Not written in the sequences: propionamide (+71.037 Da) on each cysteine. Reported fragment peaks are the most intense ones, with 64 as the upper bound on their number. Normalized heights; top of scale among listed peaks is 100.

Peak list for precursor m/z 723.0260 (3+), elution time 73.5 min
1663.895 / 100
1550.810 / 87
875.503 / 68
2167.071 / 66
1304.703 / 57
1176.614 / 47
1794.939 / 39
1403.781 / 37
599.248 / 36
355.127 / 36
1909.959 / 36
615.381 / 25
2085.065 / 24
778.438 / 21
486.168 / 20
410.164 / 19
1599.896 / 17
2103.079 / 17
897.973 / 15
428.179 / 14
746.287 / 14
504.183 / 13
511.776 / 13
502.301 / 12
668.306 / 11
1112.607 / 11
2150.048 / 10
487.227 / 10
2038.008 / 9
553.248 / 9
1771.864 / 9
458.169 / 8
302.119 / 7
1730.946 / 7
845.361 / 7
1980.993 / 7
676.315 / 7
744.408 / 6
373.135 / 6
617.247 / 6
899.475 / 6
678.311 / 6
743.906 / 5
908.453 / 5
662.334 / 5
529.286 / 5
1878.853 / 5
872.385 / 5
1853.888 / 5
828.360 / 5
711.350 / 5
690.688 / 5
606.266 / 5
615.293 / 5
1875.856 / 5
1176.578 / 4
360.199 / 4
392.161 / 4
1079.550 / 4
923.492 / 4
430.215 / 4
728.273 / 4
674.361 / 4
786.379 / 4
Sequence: EGADMLM[Oxidation]VKPGM[Oxidation]PYLDIVR
Estimated probability: 99%
Mods: oxidation on M7 and oxidation on M12 | Calculated mass: 2166.0523 Da | Mass error: +1.8 ppm | Protein: Delta-aminolevulinic acid dehydratase (ALAD, P13716) | Taxon: Homo sapiens | Observed mass: 2166.056 Da | Stretches of unproven order: D16-R19
Fragment annotation:
1663.895 / 100 y14
1550.810 / 87 y13
875.503 / 68 y7
2167.071 / 66 prec
1304.703 / 57 y11
1176.614 / 47 y10
1794.939 / 39 y15
1403.781 / 37 y12
599.248 / 36 b6-H2O
355.127 / 36 b4-H2O
1909.959 / 36 y16
615.381 / 25 y5
2085.065 / 24 ?
778.438 / 21 y6
486.168 / 20 b5-H2O
410.164 / 19 ?
1599.896 / 17 y14-CH4SO
2103.079 / 17 ?
897.973 / 15 y15++
428.179 / 14 ?
746.287 / 14 b7-H2O
504.183 / 13 b5
511.776 / 13 y8++
502.301 / 12 y4
668.306 / 11 ?
1112.607 / 11 y10-CH4SO
2150.048 / 10 ?
487.227 / 10 b9-H2O++
2038.008 / 9 y18
553.248 / 9 ?
1771.864 / 9 ?
458.169 / 8 ?
302.119 / 7 int PGM[Oxidation]
1730.946 / 7 y15-CH4SO
845.361 / 7 b8-H2O
1980.993 / 7 y17
676.315 / 7 ?
744.408 / 6 ?
373.135 / 6 b4
617.247 / 6 ?
899.475 / 6 ?
678.311 / 6 ?
743.906 / 5 ?
908.453 / 5 ?
662.334 / 5 ?
529.286 / 5 ?
1878.853 / 5 ?
872.385 / 5 ?
1853.888 / 5 ?
828.360 / 5 ?
711.350 / 5 ?
690.688 / 5 ?
606.266 / 5 ?
615.293 / 5 ?
1875.856 / 5 b17-H2O
1176.578 / 4 ?
360.199 / 4 int LM[Oxidation]V
392.161 / 4 ?
1079.550 / 4 y9
923.492 / 4 ?
430.215 / 4 int KPGM[Oxidation]
728.273 / 4 ?
674.361 / 4 ?
786.379 / 4 ?

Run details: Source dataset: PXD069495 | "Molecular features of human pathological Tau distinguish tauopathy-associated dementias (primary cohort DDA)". The sample under study is from Homo sapiens. Pathological Tau was isolated from post-mortem brains of people with different tauopathies (Alzheimer disease, familial AD, chronic traumatic encephalopathy, corticobasal degeneration, Pick's disease, progressive supranuclear palsy, dementia with Lewy bodies) and healthy controls to map disease-specific post-translational modifications. This subset holds data-dependent acquisition runs of sarkosyl-insoluble Tau fractions from Alzheimer disease and chronic traumatic encephalopathy cases. Sample conditions: material: cerebral cortex; clinical group: chronic traumatic encephalopathy; extract: sarkosyl-insoluble fraction. enzyme=trypsin. Spectra were acquired on timsTOF Pro.